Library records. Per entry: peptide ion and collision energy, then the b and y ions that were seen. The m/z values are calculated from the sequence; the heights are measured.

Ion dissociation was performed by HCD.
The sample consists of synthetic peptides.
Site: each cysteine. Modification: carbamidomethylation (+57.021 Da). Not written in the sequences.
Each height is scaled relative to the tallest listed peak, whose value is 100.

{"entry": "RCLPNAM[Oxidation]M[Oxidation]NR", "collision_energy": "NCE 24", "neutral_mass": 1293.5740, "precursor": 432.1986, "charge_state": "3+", "mass": [175.119, 215.615, 218.602, 264.142, 289.162, 292.120, 317.139, 321.163, 327.639, 356.682, 430.223, 433.186, 436.197, 527.276, 583.233, 641.319, 654.270, 712.356, 768.313, 865.365], "int": [5.00, 2.00, 2.00, 7.00, 10.00, 11.00, 18.01, 5.00, 17.00, 11.00, 100.00, 13.00, 39.99, 2.00, 24.00, 47.00, 27.00, 13.00, 9.00, 2.00], "annotation": ["y1", "b3++", "y3++", "b4++", "y2", "y4++", "b2", "b5++", "y5++", "b6++", "b3", "y7++", "y3", "b4", "y4", "b5", "y5", "b6", "y6", "y7"]}

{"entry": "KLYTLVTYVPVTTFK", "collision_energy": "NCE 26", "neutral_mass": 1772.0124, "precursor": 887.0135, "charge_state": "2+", "mass": [147.113, 242.186, 294.181, 395.229, 396.237, 405.250, 496.277, 506.297, 528.292, 541.318, 589.845, 595.345, 619.381, 639.379, 692.398, 718.450, 766.424, 791.466, 813.961, 819.497, 822.966, 954.529, 982.561, 1055.577, 1081.629, 1154.646, 1267.730, 1277.750, 1368.777, 1378.798, 1479.846, 1531.841, 1626.914, 1644.925], "int": [8.00, 16.00, 15.00, 13.00, 1.00, 21.00, 18.01, 15.00, 2.00, 1.00, 3.00, 2.00, 54.98, 2.00, 77.00, 66.99, 2.00, 32.01, 2.00, 23.00, 2.00, 40.99, 17.00, 100.00, 37.99, 68.02, 21.00, 6.00, 22.00, 3.00, 3.00, 22.00, 2.00, 7.00], "annotation": ["y1", "b2", "y2", "y3", "y7++", "b3", "y4", "b4", "y9++", "b9++", "b10++", "y5", "b5", "b11++", "y6", "b6", "y13++", "y7", "b14++", "b7", "y14++", "y8", "b8", "y9", "b9", "y10", "y11", "b11", "y12", "b12", "b13", "y13", "b14", "y14"]}

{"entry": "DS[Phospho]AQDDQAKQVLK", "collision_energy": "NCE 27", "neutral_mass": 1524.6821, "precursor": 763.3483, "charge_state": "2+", "mass": [147.113, 260.197, 359.265, 482.128, 487.324, 522.788, 586.817, 597.155, 615.419, 622.336, 686.456, 705.835, 814.515, 911.278, 929.541, 1044.568, 1172.627, 1266.500, 1379.584], "int": [32.01, 33.01, 13.00, 4.00, 22.00, 5.00, 23.00, 4.00, 13.00, 31.01, 17.00, 100.00, 25.00, 4.00, 25.00, 47.00, 9.00, 5.00, 5.00], "annotation": ["y1", "y2", "y3", "b4", "y4", "y9++", "y10++", "b5", "y5", "y11++", "y6", "y12++", "y7", "b8", "y8", "y9", "y10", "b11", "b12"]}